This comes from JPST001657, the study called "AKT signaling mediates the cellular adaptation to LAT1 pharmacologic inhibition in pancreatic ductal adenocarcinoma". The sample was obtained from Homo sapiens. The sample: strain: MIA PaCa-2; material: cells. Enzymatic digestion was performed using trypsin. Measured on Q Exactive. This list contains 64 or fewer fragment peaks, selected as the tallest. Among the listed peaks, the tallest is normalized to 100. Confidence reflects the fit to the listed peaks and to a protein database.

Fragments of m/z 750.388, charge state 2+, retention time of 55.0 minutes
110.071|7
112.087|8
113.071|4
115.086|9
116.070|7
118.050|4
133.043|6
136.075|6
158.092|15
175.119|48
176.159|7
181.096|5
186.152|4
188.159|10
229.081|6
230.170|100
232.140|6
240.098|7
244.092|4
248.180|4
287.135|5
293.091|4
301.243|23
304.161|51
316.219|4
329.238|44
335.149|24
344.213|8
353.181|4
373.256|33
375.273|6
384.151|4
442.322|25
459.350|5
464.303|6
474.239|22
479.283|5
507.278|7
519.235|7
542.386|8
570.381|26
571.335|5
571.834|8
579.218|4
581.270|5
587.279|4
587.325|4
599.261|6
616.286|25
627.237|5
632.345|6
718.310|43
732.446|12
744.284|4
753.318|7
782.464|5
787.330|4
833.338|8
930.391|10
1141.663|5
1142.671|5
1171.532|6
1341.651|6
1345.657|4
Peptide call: (tmt)-VIQPN(deam)GNQDER 99%
Formula: C59[13C]4H103N18[15N]O23
Monoisotopic mass: 1498.7579 Da
Intensity explained: 56%
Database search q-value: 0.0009
From protein: Zinc finger E-box-binding homeobox 1 (ZEB1, P37275)
Protein positions: 860-870
Residues the ladder does not order: G6-D9
Fragment matches: y1 175.12 | y2 304.16 | y6 718.31 | y7 833.34 | y8 930.39 | y10 1171.53 | b1 329.24 | b2 442.32 | b3 570.38 | b5 782.46 | y1-NH3 158.09 | y2-NH3 287.14 | a1 301.24 | a3 542.39 | internal-QD 244.09 | internal-PN(deam)GN 384.15 | internal-PN(deam)GNQD 627.24 | imm R-NH3 112.09 | intact tag 230.17